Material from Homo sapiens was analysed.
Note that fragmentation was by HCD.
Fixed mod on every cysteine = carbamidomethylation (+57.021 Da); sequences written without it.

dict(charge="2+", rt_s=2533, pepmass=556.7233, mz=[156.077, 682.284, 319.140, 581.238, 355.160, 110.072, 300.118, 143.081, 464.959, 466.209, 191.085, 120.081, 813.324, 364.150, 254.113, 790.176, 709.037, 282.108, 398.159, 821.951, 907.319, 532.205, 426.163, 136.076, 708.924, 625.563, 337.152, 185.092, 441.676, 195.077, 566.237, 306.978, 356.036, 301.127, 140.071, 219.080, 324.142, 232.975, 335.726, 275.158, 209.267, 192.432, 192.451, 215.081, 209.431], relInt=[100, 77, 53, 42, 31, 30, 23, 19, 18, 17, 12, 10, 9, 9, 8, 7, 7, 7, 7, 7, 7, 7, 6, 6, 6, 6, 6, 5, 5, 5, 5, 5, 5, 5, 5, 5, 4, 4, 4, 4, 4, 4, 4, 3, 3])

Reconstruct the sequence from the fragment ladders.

The precursor, m/z 556.7233 with charge state 2+, has neutral mass 1111.432 Da.

Here is the y series, read from the C-terminus and starting from water plus a proton (19.018):
y1 156.077: +137.059 = H
y2 319.140: +163.063 = Y
y3 466.209: +147.069 = F
y4 581.238: +115.029 = D
y5 682.284: +101.046 = T
y6 813.324: +131.040 = M
Subtract the last y ion from the whole peptide (MH+): 299.12 = unidentified residues

With a proton (1.007) as the starting point, the b ladder from the N-terminus reads:
b ion 300.118: +299.111 = unidentified residues
b ion 532.205: +232.087 = a gap that may be M + T (this step gives no order)

Result: {299.111}MTDFYH, incomplete where a mass is shown.

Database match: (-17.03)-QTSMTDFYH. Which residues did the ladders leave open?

Gap 299.111 -> (-17.03)-QTS (299.112)
The peptide's calculated mass is 1111.428 Da.

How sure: 99%
Annotation:
ion	m/z
y1	156.077
y2	319.140
y3	466.209
y4	581.238
y5	682.284
y6	813.324
b3	300.118
b5	532.205
y6-18(2+)	398.159
y7-18(2+)	441.676
b2-18	195.077
b3-18	282.108
a2	185.092
int(SM-28)	191.085
int(SM)	219.080
int(TDF)	364.150
immonium H	110.072
immonium F	120.081
immonium Y	136.076